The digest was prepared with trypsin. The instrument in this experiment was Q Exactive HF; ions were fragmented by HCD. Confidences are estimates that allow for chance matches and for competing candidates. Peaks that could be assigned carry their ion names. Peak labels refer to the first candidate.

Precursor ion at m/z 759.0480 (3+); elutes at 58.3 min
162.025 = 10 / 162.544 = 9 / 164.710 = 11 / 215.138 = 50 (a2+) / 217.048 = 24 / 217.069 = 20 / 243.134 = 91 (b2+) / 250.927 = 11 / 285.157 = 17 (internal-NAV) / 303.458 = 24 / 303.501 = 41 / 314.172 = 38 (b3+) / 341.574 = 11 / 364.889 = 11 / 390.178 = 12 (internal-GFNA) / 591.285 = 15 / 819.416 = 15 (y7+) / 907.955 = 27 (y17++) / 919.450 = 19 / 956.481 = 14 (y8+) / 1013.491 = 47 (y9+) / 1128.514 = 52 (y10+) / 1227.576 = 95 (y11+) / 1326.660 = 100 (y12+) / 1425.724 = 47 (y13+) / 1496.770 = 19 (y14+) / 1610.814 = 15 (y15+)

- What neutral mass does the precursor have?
  First m/z − 1.00728, then × 3: 2274.122 Da.

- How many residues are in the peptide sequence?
  Length: 21 residues.

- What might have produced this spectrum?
    LEAFGFNAVVVDGHDVEELSK 99%

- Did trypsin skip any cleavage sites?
  There are none.